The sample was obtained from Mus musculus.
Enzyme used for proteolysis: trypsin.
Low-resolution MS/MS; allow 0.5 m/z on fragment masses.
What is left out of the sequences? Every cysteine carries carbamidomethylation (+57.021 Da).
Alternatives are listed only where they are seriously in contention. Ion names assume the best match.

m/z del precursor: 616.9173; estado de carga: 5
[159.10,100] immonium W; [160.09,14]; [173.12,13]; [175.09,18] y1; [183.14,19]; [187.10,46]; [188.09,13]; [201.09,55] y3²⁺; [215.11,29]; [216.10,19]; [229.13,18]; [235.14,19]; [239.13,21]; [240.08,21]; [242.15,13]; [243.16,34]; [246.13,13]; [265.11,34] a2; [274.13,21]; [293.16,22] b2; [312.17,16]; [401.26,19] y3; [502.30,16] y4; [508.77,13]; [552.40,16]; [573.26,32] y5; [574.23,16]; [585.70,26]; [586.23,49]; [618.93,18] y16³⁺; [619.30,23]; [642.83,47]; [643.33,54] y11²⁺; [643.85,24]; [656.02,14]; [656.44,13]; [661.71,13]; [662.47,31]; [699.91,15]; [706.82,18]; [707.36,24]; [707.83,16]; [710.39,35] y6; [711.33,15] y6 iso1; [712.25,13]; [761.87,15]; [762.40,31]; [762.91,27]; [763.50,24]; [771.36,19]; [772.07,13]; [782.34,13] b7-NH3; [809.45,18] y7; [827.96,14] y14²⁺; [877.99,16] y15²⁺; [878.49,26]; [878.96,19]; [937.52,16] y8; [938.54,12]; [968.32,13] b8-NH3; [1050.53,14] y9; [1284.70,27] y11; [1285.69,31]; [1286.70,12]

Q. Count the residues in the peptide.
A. Its length is 26 residues.

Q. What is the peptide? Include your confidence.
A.
* YENTGFSWLEVTIQKPHLQVHATPER	almost certain, 99%

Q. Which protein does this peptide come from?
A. Inter alpha-trypsin inhibitor, heavy chain 4 (Itih4, A6X935), residues 787 to 812.

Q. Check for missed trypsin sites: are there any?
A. None.

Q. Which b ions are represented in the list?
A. b2.